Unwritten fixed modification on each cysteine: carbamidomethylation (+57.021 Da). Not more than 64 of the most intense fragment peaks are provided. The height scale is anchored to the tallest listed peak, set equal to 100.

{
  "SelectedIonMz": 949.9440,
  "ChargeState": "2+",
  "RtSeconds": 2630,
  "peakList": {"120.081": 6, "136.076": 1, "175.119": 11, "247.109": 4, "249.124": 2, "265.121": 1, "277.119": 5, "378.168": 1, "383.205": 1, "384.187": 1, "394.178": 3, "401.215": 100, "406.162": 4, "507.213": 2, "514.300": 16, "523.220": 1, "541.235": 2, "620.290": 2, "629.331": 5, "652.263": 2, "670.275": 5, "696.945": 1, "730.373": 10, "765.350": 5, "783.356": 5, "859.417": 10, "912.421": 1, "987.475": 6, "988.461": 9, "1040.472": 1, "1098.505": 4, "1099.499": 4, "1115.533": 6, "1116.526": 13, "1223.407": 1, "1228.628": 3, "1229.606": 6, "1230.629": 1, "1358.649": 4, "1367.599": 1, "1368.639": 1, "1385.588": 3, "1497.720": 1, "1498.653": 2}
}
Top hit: YTFEEIQQ(+0.98)ETDIPER
Chance of being right: 75%
Competing matches: YTFEEIQ(+0.98)QETDIPER - 15%
Same sequence; the site is what is uncertain.
Organism: Homo sapiens
Peak identities for the leading candidate:
120.081	F immonium
136.076	Y immonium
175.119	y(1)
247.109	b(2)-H2O
249.124	int(TF)
265.121	b(2)
277.119	int(FE)
378.168	int(TFE)
383.205	y(3)-H2O
384.187	a(3)
394.178	b(3)-H2O
401.215	y(3)
406.162	int(FEE)
507.213	int(TFEE)
514.300	y(4)
523.220	b(4)-H2O
541.235	b(4)
629.331	y(5)
652.263	b(5)-H2O
670.275	b(5)
730.373	y(6)
765.350	b(6)-H2O
783.356	b(6)
859.417	y(7)
988.461	y(8)
1040.472	b(8)
1098.505	y(9)-H2O
1099.499	y(9)-NH3
1116.526	y(9)
1229.606	y(10)
1358.649	y(11)
1385.588	b(11)
1498.653	b(12)

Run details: Taxonomy: Homo sapiens. Proteins were cut into peptides with trypsin. Which fragmentation method? HCD.